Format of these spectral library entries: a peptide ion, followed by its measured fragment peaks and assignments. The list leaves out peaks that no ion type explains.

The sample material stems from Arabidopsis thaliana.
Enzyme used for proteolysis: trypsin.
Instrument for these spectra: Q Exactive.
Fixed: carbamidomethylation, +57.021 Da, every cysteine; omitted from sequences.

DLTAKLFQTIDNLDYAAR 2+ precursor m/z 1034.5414
'312.161': 8 b(3)-H2O
'330.169': 7 b(3)
'383.199': 9 b(4)-H2O
'480.254': 11 y(4)
'529.302': 2 b(5)
'595.287': 3 y(5)
'614.388': 3 a(6)
'624.377': 6 b(6)-H2O
'642.382': 13 b(6)
'708.364': 1 y(6)
'789.453': 6 b(7)
'822.415': 16 y(7)
'876.445': 6 b(15)++
'911.973': 2 b(16)++
'937.440': 9 y(8)
'1001.517': 2 b(9)-NH3
'1026.036': 12 prec-NH3++
'1050.532': 10 y(9)
'1151.576': 28 y(10)
'1262.605': 13 y(11)-NH3
'1279.630': 32 y(11)
'1426.702': 100 y(12)
'1539.786': 96 y(13)
Certainty: near certain, 99%